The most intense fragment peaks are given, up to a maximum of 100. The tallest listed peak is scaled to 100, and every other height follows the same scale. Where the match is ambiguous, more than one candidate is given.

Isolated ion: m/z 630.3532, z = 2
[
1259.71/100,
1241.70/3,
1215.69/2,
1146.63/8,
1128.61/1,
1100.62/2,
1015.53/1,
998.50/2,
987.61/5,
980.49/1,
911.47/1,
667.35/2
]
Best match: (ac)-TERRVPFSLL
Confidence: probable
Theoretical neutral mass: 1258.7034 Da; Backbone bonds with an ion: 3 of 9; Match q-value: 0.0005; From protein: Heat shock protein beta-1 (HSPB1, P04792)
Fragment annotation:
| m/z | ion |
|---|---|
| 1259.71 | precursor |
| 987.61 | y8 |
| 667.35 | b5-NH3 |
| 998.50 | b8-NH3 |
| 1100.62 | a9 |
| 1128.61 | b9 |
| 911.47 | b7-NH3 |
| 1015.53 | b8 |

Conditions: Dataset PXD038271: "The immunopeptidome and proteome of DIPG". Biological source: Homo sapiens. Sample details: strain: SU-DIPG35; material: cultured cells; health: diffuse intrinsic pontine glioma; medium: tumor stem medium; extract: HLA-A2 peptide pull-down (BB7.2); method: Q Exactive Plus, nanoLC-MS/MS DDA. No digest: the peptides were measured without adding a protease.